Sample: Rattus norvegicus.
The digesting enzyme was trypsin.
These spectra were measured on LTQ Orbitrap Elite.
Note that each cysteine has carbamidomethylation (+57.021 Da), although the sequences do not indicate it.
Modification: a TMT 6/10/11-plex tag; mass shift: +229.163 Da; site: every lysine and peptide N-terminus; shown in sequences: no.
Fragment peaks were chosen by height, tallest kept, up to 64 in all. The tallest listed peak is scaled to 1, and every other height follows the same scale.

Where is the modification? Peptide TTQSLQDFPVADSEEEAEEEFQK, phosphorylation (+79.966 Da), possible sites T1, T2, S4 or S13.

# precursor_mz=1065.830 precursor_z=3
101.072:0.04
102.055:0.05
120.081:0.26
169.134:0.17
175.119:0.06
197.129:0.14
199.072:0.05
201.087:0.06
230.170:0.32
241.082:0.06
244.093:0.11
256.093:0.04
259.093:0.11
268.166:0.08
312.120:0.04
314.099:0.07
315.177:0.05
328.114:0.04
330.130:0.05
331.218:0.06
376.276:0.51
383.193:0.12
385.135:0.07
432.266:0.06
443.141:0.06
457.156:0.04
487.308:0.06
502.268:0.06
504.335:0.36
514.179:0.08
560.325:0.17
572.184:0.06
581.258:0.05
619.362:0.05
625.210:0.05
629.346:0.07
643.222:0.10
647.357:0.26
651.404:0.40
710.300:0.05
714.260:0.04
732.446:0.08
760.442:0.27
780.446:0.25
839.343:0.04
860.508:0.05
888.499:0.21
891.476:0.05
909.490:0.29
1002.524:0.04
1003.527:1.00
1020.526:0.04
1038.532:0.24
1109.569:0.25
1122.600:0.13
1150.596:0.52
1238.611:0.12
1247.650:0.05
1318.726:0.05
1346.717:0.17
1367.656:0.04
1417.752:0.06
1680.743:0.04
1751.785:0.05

Modification site S13, peptide TTQSLQDFPVADS(ph)EEEAEEEFQK. b5 at 760.442, b7 at 1003.527 and b8 at 1150.596 can be explained by S13 but not by S4. The ions b5 at 760.442, b7 at 1003.527 and b8 at 1150.596 fit S13 and not T2. When tested against b5 at 760.442, b7 at 1003.527 and b8 at 1150.596, the placement at S13 holds and the placement at T1 does not.

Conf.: secure, 99%
Interpreted peaks: immonium Q = 101.07, immonium E = 102.06, immonium F = 120.08, int. PV-28 = 169.13, int. PV = 197.13, int. EA = 201.09, tag ion = 230.17, int. EE-18 = 241.08, int. QD = 244.09, int. EE = 259.09, int. PVA = 268.17, int. EEA-18 = 312.12, int. EEA = 330.13, b1 = 331.22, y1 = 376.28, int. PVAD = 383.19, b2 = 432.27, y2-17 = 487.31, y2 = 504.34, b3 = 560.33, a4 = 619.36, b4-18 = 629.35, b4 = 647.36, y3 = 651.40, a5 = 732.45, b5 = 760.44, y4 = 780.45, a6 = 860.51, b6 = 888.50, y5-18 = 891.48, y5 = 909.49, b7 = 1003.53, y6-18 = 1020.53, y6 = 1038.53, y7 = 1109.57, a8 = 1122.60, b8 = 1150.60, y8 = 1238.61, b9 = 1247.65, a10 = 1318.73, b10 = 1346.72, y9 = 1367.66, b11 = 1417.75, y12-98 = 1680.74, y13-98 = 1751.79